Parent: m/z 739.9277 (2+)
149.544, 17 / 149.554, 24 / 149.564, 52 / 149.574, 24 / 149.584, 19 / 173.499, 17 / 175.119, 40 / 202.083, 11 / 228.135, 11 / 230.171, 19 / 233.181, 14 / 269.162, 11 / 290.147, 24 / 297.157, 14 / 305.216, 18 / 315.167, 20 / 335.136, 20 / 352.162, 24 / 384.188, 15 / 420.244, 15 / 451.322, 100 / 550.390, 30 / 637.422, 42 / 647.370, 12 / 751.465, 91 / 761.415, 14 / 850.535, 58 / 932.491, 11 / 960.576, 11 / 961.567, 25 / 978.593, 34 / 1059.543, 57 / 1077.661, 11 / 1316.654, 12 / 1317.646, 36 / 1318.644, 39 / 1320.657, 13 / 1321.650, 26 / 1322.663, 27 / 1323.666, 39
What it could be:
1. GGSISVQVNSVK[TMTpro] - confident
Modifications: a TMTpro tag on K12; Explained intensity: 45%; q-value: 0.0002; Precursor neutral mass: 1477.841 Da; Order not shown by the fragments: G1-S3
Labelled peaks:
451.322 → y_1
751.465 → y_4
850.535 → y_5
637.422 → y_3
978.593 → y_6
550.390 → y_2
961.567 → y_6-NH3
315.167 → b_4
305.216 → cleaved tag
384.188 → b_5-H2O
297.157 → b_4-H2O
1077.661 → y_7
202.083 → b_3
228.135 → internal VQ
960.576 → y_6-H2O

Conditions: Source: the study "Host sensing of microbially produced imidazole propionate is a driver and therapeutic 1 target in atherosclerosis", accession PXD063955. organism=Mus musculus. Protease: trypsin. Peptides were fragmented with HCD and the spectra were recorded on Orbitrap Fusion.